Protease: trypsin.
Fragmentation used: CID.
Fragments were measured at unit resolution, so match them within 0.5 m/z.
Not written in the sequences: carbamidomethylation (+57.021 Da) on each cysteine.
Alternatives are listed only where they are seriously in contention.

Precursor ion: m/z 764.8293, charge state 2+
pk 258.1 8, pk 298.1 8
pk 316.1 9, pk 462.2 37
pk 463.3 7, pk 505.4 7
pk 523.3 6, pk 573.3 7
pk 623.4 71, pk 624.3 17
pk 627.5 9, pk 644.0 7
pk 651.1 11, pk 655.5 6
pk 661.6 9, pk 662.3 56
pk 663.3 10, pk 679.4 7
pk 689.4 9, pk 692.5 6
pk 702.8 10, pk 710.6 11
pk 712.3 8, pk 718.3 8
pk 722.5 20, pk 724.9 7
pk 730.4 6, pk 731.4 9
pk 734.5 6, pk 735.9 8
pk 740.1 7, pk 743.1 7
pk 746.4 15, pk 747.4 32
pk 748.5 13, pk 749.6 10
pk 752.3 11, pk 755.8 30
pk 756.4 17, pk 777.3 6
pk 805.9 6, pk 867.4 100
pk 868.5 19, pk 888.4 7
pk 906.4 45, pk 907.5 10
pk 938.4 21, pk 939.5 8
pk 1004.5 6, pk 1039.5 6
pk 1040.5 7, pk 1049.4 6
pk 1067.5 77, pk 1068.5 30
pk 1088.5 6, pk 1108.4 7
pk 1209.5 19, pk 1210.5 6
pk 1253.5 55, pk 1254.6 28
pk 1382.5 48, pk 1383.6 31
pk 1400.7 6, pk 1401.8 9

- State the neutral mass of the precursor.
  1527.644 Da; that is (m/z − 1.00728) times 2.

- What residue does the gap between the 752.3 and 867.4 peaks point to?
  The spacing of 115.1 matches aspartate (D), whose residue mass is 115.0.

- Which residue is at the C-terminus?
  Lysine, i.e. K.

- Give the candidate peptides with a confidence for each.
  {"YRTSDEDAEWEK": "almost certain, 99%"}

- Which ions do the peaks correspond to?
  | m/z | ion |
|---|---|
| 462.2 | y3 |
| 662.3 | y5 |
| 777.3 | y6 |
| 906.4 | y7 |
| 1108.4 | y9 |
| 1209.5 | y10 |
| 623.4 | b5 |
| 752.3 | b6 |
| 867.4 | b7 |
| 938.4 | b8 |
| 1067.5 | b9 |
| 1253.5 | b10 |
| 627.5 | b10²⁺ |
| 1382.5 | b11 |
| 258.1 | y2-H2O |
| 573.3 | y4-H2O |
| 888.4 | y7-H2O |
| 1004.5 | y8-NH3 |
| 734.5 | b6-H2O |
| 1049.4 | b9-H2O |
| 1039.5 | a9 |
| 755.8 | parent-H2O²⁺ |
| 463.3 | y3+i |
| 624.3 | b5+i |
| 663.3 | y5+i |
| 868.5 | b7+i |
| 907.5 | y7+i |
| 939.5 | b8+i |
| 1068.5 | b9+i |
| 1210.5 | y10+i |
| 1254.6 | b10+i |
| 1383.6 | b11+i |

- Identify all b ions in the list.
  b5, b6, b7, b8, b9, b10 and b11.

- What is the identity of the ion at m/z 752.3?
  The identity of the m/z 752.3 peak is b6: the first 6 residues (YRTSDE), charge 1+.